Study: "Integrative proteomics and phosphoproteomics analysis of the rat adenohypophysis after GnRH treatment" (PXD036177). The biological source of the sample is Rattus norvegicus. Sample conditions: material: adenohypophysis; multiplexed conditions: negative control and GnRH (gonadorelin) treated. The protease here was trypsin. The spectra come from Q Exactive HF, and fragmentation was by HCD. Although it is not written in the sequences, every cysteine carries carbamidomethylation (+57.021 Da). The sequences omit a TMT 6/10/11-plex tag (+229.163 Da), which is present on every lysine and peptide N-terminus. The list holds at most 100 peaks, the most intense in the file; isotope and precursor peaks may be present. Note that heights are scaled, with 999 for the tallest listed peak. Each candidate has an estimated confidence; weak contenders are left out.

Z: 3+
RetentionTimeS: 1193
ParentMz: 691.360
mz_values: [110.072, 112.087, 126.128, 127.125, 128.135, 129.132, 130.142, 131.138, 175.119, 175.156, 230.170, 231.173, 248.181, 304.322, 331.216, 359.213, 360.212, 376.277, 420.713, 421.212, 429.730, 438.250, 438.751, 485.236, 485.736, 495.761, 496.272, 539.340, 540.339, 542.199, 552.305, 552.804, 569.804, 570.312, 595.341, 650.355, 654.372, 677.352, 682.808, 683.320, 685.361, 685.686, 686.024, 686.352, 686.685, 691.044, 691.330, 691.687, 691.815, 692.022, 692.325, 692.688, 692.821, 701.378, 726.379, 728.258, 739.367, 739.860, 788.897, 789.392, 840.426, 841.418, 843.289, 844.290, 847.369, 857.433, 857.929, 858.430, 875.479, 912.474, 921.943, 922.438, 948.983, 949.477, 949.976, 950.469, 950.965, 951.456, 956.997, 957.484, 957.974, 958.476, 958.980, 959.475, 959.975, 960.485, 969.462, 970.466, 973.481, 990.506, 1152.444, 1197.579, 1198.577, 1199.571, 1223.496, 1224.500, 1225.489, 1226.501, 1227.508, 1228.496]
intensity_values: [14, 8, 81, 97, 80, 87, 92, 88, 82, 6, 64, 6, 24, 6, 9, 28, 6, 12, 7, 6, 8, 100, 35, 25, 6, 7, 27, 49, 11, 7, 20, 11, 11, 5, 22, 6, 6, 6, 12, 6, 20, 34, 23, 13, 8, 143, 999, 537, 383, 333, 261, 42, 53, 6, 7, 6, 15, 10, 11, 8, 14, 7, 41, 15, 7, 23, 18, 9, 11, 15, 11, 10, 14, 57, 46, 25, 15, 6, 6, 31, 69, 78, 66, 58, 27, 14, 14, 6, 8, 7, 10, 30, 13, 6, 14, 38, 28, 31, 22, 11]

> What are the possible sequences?
EHVMNEIDNNKDR
Posterior probability: 99%

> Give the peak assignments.
- 110.072: imm(H)
- 112.087: imm(R-NH3)
- 126.128: tag reporter
- 127.125: tag reporter
- 128.135: tag reporter
- 129.132: tag reporter
- 130.142: tag reporter
- 131.138: tag reporter
- 175.119: y1
- 230.170: cleaved tag
- 231.173: cleaved tag 13C
- 331.216: a1
- 359.213: b1
- 360.212: b1 13C
- 420.713: b5(2+)
- 421.212: b5(2+) 13C
- 429.730: y5-NH3(2+)
- 438.250: y5(2+)
- 438.751: y5(2+) 13C
- 485.236: b6(2+)
- 485.736: b6(2+) 13C
- 495.761: y6(2+)
- 496.272: b2
- 552.305: y7(2+)
- 552.804: y7(2+) 13C
- 595.341: b3
- 685.361: prec-H2O(3+)
- 685.686: prec-NH3(3+)
- 686.024: prec-NH3(3+) 13C
- 701.378: internal DNNK
- 726.379: b4
- 739.367: y10(2+)
- 788.897: y11(2+)
- 789.392: y11(2+) 13C
- 840.426: b5
- 857.433: y12(2+)
- 857.929: y12(2+) 13C
- 858.430: y12(2+) 13C2
- 875.479: y5
- 949.477: b12(2+)
- 949.976: b12(2+) 13C
- 950.469: b12(2+) 13C2
- 950.965: b12(2+) 13C3
- 969.462: b6
- 970.466: b6 13C
- 973.481: y6-NH3
- 990.506: y6
- 1197.579: b8
- 1198.577: b8 13C
- 1199.571: b8 13C2

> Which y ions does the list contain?
y1, y5, y6, y7, y10, y11 and y12.